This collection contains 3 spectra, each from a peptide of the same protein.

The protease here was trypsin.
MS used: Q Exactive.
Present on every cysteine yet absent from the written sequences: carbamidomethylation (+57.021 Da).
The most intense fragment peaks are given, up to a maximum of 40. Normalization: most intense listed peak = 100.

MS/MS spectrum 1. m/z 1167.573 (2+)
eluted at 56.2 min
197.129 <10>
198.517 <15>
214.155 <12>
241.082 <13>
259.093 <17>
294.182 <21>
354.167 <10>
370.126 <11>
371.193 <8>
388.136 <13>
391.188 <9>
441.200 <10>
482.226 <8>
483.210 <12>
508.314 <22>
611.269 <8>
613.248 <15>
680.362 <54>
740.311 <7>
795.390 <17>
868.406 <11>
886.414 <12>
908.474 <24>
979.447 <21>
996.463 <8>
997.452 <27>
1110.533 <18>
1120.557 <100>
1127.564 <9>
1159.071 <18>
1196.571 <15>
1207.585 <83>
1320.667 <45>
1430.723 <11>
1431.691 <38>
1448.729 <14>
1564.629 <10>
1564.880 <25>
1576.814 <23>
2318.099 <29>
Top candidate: QLEEEEKQLSPDLDGDTLFK (high)
Interpreted peaks: 214.155 (a2); 241.082 (int(EE-H2O)); 259.093 (int(EE)); 294.182 (y2); 354.167 (b3-NH3); 370.126 (int(EEE-H2O)); 371.193 (b3); 388.136 (int(EEE)); 441.200 (int(PDLD)); 482.226 (b4-H2O); 483.210 (b4-NH3); 508.314 (y4); 611.269 (b5-H2O); 613.248 (int(PDLDGD)); 680.362 (y6); 740.311 (b6-H2O); 795.390 (y7); 868.406 (b7-H2O); 886.414 (b7); 908.474 (y8); 996.463 (b8-H2O); 997.452 (b8-NH3); 1110.533 (b9-NH3); 1120.557 (y10); 1127.564 (b9); 1196.571 (b10-H2O); 1207.585 (y11); 1320.667 (y12); 1430.723 (y13-H2O); 1431.691 (y13-NH3); 1448.729 (y13); 1576.814 (y14)

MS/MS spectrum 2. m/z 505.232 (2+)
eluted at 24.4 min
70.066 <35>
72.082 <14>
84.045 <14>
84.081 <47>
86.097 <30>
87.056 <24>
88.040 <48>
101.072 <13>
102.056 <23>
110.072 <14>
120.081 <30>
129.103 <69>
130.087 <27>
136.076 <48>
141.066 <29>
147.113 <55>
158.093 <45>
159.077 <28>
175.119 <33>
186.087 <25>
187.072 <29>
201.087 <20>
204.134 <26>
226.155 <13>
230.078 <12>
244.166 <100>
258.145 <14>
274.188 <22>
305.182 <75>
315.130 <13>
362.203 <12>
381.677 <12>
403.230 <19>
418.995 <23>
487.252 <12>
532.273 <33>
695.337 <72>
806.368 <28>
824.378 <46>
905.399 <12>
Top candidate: NAEYEEVR (high)
Interpreted peaks: 72.082 (immonium V); 84.045 (immonium E-H2O); 87.056 (a1); 102.056 (immonium E); 136.076 (immonium Y); 158.093 (a2); 175.119 (y1); 186.087 (b2); 274.188 (y2); 315.130 (b3); 403.230 (y3); 532.273 (y4); 695.337 (y5); 806.368 (y6-H2O); 824.378 (y6)

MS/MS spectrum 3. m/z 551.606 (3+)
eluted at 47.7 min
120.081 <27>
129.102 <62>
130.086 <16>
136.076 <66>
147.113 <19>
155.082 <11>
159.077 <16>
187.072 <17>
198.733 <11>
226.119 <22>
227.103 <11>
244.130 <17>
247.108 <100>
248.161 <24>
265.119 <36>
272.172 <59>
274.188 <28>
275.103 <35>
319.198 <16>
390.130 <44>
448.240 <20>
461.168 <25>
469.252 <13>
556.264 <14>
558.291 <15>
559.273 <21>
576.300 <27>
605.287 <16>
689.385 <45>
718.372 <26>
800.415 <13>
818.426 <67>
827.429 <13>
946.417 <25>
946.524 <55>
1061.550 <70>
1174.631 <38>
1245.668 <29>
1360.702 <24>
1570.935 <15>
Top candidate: EYDALDKEIQEATK (high)
Interpreted peaks: 129.102 (y1-H2O); 130.086 (y1-NH3); 136.076 (immonium Y); 147.113 (y1); 159.077 (int(DA-CO)); 187.072 (int(DA)); 244.130 (int(DK)); 248.161 (y2); 265.119 (a2); 275.103 (b2-H2O); 319.198 (y3); 390.130 (b3-H2O); 448.240 (y4); 461.168 (b4-H2O); 558.291 (y5-H2O); 559.273 (y5-NH3); 576.300 (y5); 689.385 (y6); 800.415 (y7-H2O); 818.426 (y7); 946.417 (b8-H2O); 946.524 (y8); 1061.550 (y9); 1174.631 (y10); 1245.668 (y11); 1360.702 (y12)

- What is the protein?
  Nucleic acid-binding protein (FUT82_13300, A0A0B7GRU6, Treponema phagedenis).

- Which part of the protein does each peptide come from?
  NAEYEEVR (52-59), EYDALDKEIQEATK (91-104), QLEEEEKQLSPDLDGDTLFK (161-180).

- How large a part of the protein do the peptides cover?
  42 of 272 amino acid residues (15%).